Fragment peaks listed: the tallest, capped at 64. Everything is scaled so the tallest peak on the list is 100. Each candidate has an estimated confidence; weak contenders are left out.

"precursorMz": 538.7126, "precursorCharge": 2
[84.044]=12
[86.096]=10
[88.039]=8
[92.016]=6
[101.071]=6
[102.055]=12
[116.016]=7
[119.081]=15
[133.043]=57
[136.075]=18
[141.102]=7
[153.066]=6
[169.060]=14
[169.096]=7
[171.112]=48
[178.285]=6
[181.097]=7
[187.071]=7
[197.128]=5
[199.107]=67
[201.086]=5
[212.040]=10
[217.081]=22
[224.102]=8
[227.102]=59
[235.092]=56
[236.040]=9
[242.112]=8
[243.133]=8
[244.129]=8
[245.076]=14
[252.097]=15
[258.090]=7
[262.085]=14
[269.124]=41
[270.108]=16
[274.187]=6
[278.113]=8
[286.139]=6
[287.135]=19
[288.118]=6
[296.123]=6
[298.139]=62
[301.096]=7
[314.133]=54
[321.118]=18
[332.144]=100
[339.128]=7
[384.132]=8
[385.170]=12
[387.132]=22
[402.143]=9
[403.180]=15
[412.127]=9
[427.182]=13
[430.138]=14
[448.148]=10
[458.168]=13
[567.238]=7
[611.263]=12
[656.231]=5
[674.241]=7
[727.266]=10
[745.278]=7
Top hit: EGTC[Carbamidomethyl]PEAPTD [99%]
Modifications: carbamidomethylation on C4 | Chemical formula: C42H65N11O20S | Monoisotopic mass: 1075.4128 Da | Intensity explained: 50% | Backbone bonds with an ion: 6 of 9 | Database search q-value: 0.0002 | Protein: Serotransferrin (TF, P02787) | Protein positions: 347-356 | Organism: Homo sapiens | Precursor neutral mass: 1075.411 Da
Assignments: {"84.04": "imm. E-H2O", "88.04": "imm. D", "102.06": "a1", "133.04": "imm. C(cam)", "169.06": "b2-H2O", "187.07": "b2", "217.08": "y2-H2O", "235.09": "y2", "270.11": "b3-H2O", "288.12": "b3", "298.14": "internal-PEA", "314.13": "y3-H2O", "332.14": "y3", "385.17": "y4-H2O", "387.13": "internal-C[Carbamidomethyl]PE", "403.18": "y4", "430.14": "b4-H2O", "448.15": "b4", "458.17": "internal-C[Carbamidomethyl]PEA", "611.26": "y6-H2O", "656.23": "b6-H2O", "674.24": "b6", "727.27": "b7-H2O", "745.28": "b7"}

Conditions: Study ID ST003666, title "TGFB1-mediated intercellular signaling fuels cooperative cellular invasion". The specimen is from Homo sapiens. Recorded for this sample: material: conditioned medium; strain: follower subpopulation. The protease here was trypsin. MS2 spectra: HCD, acquired on Thermo Orbitrap Fusion Lumos Tribrid.